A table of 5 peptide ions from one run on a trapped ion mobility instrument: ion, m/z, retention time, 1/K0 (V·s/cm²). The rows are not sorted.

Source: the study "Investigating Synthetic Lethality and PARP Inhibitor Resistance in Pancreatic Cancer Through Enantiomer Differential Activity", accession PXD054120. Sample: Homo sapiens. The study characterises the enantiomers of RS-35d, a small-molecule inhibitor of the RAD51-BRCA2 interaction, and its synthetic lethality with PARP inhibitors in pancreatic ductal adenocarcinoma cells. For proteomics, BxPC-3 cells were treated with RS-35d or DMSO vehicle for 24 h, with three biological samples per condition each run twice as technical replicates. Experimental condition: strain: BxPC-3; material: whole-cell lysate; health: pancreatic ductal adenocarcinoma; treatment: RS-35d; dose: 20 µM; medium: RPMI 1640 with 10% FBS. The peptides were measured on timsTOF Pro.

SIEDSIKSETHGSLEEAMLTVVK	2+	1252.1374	44.2	1.314
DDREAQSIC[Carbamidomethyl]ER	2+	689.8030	14.4	0.954
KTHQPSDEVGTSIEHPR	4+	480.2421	14.8	0.804
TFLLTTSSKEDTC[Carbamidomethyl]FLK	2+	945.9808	37.1	1.220
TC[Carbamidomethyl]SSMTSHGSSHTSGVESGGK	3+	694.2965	7.8	0.886